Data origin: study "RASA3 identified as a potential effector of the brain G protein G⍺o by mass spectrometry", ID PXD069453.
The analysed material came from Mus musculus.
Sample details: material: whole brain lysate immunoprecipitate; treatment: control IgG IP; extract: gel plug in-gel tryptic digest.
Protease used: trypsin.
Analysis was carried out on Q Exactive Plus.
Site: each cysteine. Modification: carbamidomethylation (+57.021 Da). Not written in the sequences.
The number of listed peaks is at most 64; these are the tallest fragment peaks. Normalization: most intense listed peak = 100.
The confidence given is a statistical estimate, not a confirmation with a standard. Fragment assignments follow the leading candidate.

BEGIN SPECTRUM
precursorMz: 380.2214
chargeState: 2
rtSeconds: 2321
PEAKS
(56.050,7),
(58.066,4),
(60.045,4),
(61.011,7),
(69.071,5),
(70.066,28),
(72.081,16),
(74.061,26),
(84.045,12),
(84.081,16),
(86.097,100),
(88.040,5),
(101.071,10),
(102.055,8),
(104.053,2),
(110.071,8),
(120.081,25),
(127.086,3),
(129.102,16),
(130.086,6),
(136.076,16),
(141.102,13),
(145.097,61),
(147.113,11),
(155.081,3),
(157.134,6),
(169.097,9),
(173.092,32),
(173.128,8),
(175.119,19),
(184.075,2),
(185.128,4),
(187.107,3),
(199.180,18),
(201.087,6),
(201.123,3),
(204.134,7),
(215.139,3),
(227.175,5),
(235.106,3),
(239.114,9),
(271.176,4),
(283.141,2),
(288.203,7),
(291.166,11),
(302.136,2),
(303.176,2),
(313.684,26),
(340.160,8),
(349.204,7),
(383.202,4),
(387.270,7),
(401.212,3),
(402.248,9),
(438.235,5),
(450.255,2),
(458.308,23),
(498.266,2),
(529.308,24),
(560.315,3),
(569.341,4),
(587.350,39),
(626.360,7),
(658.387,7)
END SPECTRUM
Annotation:
175.12 y_1+ +R
288.20 y_2+ +I
387.27 y_3+ +V
458.31 y_4+ +A
587.35 y_5+ +E
658.39 y_6+ +A
173.09 b_2+ +TA
302.14 b_3+ +E
271.18 y_2-NH3+
569.34 y_5-H2O+
155.08 b_2-H2O+
74.06 a_1+
145.10 a_2+
201.09 AE internal
72.08 V immonium
84.05 E-H2O immonium
86.10 L/I immonium
102.06 E immonium
Hits: {"TAEAVIR": "99%"}
Theoretical neutral mass: 758.4287 Da; Mass error: -0.5 ppm; Explained intensity: 49%; Cleavages seen: 6 of 6; From protein: Centrosomal protein of 170 kDa (Cep170, Q6A065); Species: Mus musculus; Neutral mass: 758.428 Da; Order not fixed by the main ion series: none